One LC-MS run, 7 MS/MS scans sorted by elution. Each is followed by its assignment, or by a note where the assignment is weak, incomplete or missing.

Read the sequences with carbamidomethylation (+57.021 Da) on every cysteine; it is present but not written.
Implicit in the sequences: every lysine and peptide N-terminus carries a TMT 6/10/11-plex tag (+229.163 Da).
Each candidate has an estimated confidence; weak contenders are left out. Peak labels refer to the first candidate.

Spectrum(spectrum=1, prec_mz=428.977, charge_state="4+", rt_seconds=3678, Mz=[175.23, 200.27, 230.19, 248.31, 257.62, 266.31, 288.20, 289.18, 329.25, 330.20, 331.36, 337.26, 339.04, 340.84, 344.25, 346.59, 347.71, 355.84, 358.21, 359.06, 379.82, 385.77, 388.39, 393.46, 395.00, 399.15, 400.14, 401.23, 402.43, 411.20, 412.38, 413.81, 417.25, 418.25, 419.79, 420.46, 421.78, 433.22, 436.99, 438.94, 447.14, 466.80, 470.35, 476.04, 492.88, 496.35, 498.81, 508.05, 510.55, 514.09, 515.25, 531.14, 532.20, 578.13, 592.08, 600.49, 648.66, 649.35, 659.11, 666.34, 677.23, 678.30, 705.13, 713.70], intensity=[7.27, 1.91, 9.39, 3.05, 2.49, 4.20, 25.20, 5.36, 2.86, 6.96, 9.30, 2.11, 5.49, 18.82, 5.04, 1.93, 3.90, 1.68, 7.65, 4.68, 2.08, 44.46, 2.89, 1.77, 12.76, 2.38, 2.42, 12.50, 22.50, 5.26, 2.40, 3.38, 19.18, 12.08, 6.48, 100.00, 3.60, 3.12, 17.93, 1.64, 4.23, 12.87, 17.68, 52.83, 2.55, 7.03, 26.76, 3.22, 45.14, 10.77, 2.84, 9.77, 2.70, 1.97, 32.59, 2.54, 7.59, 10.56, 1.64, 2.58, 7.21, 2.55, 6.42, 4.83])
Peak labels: no assignments
Plausible peptides: none found
Observed mass: 1711.879 Da

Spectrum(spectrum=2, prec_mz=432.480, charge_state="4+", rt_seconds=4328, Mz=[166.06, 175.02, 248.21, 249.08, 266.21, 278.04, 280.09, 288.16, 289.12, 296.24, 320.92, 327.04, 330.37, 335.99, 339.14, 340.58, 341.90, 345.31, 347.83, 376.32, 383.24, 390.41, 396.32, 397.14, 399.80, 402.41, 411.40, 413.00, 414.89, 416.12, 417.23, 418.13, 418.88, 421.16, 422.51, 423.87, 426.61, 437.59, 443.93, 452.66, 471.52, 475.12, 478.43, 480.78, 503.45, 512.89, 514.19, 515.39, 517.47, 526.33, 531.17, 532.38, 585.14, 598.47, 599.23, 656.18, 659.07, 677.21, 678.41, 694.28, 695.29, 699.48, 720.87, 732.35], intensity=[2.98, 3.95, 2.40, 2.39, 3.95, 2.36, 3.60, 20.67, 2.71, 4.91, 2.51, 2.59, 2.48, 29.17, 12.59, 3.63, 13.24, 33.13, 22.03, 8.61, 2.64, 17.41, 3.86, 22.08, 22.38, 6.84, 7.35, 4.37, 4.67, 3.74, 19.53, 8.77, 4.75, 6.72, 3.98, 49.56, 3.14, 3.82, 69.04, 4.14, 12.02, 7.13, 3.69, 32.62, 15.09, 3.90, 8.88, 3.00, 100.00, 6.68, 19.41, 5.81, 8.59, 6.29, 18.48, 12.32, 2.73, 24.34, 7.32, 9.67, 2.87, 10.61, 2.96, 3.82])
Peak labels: no assignments
Plausible peptides: no confident match
Observed mass: 1725.891 Da

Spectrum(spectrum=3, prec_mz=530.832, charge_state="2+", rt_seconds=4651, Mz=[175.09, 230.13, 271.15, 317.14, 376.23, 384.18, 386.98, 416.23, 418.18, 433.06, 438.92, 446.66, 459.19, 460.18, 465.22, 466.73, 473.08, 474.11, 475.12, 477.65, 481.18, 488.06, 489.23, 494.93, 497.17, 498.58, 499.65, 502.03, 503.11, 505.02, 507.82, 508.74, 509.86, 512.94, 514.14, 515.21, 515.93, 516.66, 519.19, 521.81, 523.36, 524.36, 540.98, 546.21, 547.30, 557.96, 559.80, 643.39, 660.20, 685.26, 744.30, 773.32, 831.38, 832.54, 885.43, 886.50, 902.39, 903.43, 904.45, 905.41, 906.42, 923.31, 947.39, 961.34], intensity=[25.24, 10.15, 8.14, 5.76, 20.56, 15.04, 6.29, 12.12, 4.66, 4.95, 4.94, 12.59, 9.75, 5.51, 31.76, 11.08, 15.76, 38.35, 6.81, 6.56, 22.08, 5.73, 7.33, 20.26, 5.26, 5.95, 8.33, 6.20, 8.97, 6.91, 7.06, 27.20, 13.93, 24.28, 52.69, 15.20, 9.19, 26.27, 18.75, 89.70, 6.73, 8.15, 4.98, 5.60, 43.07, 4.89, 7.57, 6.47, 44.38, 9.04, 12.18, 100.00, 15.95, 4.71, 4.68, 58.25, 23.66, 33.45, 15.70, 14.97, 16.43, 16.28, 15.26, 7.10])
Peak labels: no assignments
Plausible peptides: unassigned
Observed mass: 1059.649 Da

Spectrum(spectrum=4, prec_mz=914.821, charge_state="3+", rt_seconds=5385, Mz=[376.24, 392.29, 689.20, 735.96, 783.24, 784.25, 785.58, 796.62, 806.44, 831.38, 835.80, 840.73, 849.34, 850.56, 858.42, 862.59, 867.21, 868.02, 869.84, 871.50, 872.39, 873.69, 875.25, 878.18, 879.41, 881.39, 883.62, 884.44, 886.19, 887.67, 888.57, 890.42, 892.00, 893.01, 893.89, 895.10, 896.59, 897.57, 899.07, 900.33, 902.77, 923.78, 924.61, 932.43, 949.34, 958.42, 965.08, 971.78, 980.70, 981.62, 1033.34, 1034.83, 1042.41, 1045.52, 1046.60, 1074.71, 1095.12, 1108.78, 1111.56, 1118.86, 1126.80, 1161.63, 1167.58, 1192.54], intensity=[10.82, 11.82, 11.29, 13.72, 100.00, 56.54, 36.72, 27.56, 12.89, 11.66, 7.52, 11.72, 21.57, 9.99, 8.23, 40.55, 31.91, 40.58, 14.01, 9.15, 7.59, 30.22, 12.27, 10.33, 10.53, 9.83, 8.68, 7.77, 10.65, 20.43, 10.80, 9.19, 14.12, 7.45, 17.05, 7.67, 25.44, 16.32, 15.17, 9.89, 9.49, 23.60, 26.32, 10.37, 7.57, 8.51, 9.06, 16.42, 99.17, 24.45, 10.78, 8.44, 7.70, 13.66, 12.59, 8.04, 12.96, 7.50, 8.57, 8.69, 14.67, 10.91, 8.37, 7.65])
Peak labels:
mz,ion
376.24,y1 +K
783.24,y4 +PM[Oxidation]Y
392.29,y4²⁺
896.59,y5 +I
899.07,y13²⁺
1045.52,b7
867.21,b13²⁺
980.70,b15²⁺ +LI
879.41,y5-NH3
831.38,b5-H2O
849.34,b5 or y12²⁺
784.25,y4 13C
897.57,y5 13C
Plausible peptides:
#1 ETEIM[Oxidation]PVFQGLNELIPM[Oxidation]YK: good, 90%
Modifications: oxidation on M5 and oxidation on M17 | Monoisotopic mass: 2741.4426 Da | Intensity explained: 38% | Observed mass: 2741.441 Da

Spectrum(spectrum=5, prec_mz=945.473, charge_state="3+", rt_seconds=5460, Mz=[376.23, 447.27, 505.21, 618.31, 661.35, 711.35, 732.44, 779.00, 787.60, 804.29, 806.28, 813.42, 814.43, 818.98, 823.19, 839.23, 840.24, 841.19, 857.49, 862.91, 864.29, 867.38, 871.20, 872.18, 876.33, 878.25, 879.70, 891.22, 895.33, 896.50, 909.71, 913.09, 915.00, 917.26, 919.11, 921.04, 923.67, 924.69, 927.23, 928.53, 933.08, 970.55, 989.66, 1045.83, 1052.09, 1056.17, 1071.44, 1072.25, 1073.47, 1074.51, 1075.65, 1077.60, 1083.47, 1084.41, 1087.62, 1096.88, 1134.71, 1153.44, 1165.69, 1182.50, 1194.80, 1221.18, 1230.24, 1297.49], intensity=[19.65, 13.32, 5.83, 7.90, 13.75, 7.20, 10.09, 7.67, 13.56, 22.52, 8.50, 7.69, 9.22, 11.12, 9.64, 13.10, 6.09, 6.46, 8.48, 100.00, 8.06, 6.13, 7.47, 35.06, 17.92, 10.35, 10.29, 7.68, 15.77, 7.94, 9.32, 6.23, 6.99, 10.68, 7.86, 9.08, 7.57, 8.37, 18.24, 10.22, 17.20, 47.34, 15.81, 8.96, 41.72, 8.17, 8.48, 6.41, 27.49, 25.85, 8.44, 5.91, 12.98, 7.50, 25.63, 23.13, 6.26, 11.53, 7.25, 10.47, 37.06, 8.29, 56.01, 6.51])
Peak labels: no assignments
Plausible peptides: no peptide assigned
Observed mass: 2833.397 Da

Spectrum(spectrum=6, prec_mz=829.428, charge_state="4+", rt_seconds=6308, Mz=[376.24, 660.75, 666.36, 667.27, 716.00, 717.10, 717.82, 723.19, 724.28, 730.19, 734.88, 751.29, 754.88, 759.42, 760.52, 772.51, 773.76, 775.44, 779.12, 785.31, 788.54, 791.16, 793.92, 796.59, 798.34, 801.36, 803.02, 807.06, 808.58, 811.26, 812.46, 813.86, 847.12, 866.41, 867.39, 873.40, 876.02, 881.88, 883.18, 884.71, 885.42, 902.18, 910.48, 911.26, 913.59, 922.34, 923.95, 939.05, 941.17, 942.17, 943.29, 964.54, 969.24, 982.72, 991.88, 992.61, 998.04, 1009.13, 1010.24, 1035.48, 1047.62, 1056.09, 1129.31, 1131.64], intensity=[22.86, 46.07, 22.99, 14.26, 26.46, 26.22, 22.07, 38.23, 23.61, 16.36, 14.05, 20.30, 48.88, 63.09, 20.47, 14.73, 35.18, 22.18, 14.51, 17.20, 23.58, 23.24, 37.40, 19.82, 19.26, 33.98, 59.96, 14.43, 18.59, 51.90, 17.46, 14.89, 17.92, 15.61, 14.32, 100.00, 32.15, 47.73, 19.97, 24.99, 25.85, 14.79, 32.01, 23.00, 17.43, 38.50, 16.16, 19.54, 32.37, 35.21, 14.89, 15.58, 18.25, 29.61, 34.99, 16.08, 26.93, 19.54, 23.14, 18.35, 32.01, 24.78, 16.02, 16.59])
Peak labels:
mz,ion
759.42,y6
922.34,y7 +Y
1035.48,y8 +L
998.04,y17²⁺
1047.62,y18²⁺ +V
964.54,b7
876.02,b14²⁺
991.88,b16²⁺ +MT
760.52,y6 13C
Plausible peptides:
#1 SELSGNFEQVILGM[Oxidation]MTPTVLYDVQELR: fair, 65%
#2 SELSGNFEQVILGMM[Oxidation]TPTVLYDVQELR: speculative, 25%
Observed mass: 3313.683 Da

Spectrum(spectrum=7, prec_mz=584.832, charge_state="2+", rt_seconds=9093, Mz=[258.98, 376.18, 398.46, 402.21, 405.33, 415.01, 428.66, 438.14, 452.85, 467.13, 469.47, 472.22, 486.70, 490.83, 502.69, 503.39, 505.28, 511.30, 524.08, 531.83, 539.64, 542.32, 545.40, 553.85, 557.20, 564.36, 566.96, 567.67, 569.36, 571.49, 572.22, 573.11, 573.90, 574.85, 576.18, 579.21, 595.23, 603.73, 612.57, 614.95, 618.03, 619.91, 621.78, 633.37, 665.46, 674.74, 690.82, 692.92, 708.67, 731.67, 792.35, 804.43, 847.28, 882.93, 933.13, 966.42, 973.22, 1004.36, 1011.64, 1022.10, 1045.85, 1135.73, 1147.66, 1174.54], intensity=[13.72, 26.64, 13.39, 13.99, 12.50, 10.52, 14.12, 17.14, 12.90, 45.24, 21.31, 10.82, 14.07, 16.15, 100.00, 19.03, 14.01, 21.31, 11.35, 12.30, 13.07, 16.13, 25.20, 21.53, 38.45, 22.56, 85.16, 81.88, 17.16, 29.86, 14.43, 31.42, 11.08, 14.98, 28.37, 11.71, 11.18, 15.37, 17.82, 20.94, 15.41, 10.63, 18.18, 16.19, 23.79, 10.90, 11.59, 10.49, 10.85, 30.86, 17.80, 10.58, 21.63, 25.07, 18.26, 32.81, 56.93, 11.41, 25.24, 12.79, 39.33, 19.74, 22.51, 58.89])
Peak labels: no assignments
Plausible peptides: unknown
Observed mass: 1167.649 Da

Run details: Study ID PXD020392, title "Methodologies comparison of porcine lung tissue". Sample organism: Sus scrofa domesticus. The sample: material: lung tissue; tmt mix: control and hydrogen sulfide inhalation lung samples; fraction: fraction 4. The protein sample was treated with trypsin for digestion. The spectra come from Orbitrap Fusion Lumos, and fragmentation was by CID. Expect fragment mass errors of up to 0.5 m/z.